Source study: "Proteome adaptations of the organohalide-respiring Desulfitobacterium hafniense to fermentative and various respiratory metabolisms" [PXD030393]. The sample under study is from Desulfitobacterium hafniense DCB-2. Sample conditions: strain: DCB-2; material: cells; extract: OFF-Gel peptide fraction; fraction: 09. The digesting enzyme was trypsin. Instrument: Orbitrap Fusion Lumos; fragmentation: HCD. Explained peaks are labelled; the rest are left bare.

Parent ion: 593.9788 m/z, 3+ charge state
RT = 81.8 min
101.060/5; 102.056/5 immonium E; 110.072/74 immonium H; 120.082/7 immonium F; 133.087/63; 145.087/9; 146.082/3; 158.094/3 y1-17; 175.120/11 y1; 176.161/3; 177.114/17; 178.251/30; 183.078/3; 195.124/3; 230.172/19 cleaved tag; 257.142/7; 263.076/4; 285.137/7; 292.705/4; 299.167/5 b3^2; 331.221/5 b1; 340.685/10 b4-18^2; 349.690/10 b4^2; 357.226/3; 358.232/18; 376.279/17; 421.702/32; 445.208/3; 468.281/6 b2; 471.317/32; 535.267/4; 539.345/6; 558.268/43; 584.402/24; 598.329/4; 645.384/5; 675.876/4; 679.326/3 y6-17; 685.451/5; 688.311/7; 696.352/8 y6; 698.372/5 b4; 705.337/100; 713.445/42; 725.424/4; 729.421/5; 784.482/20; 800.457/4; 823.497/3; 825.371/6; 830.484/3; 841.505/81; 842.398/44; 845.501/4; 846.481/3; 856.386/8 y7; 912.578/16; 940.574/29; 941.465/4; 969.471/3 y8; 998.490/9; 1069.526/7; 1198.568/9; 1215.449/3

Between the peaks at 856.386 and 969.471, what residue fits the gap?
gap=113.085; residue=leucine or isoleucine (L/I); residue mass=113.084

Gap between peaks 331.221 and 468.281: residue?
Measured gap 137.060 versus residue mass 137.059: a match to histidine (H).

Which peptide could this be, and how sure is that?
[TMT6plex]-THETLLC[Carbamidomethyl]GPYFGR
Match probability: 0.99

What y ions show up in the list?
y1, y6, y7 and y8.

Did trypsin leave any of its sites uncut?
No.

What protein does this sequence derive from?
ATP synthase F1 subunit delta (Dhaf_0958, B8FYD2), residues 129 to 141.

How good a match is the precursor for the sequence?
The calculated m/z equals 593.9732; accordingly, the error equals +9.5 ppm.